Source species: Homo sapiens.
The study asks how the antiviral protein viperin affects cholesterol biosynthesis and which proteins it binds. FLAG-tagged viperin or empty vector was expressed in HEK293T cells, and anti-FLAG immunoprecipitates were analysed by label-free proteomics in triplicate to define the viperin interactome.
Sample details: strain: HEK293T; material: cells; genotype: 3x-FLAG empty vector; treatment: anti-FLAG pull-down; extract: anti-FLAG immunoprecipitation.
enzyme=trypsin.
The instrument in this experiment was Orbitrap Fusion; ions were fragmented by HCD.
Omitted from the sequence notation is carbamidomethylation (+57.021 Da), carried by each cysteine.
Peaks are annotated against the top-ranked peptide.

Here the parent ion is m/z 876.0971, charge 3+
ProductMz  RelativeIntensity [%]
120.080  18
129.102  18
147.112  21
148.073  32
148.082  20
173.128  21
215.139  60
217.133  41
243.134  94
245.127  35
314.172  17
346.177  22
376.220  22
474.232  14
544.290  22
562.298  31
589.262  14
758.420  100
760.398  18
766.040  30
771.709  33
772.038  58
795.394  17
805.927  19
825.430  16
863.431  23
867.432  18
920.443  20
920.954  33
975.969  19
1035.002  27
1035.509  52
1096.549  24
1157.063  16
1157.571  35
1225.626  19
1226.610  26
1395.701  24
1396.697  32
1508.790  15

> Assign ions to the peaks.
{"147.112": "y(1)", "376.220": "y(3)", "562.298": "y(4)", "758.420": "y(6)", "1096.549": "y(9)", "1395.701": "y(12)", "1508.790": "y(13)", "920.443": "y(16)++", "1035.002": "y(18)++", "1157.063": "y(20)++", "771.709": "y(20)+++", "795.394": "y(21)+++", "243.134": "b(2)", "314.172": "b(3)", "129.102": "y(1)-H2O", "544.290": "y(4)-H2O", "975.969": "y(17)-NH3++", "215.139": "a(2)", "217.133": "internal PF-CO", "245.127": "internal PF", "346.177": "internal PFT", "474.232": "internal PFTQ", "589.262": "internal PFTQD", "120.080": "imm(F)", "772.038": "y(20)+++ M+1", "1035.509": "y(18)++ M+1", "1157.571": "y(20)++ M+1", "1396.697": "y(12) M+1"}

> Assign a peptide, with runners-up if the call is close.
LEAPFTQDDTLGLENSHPVWTQK
Confidence: secure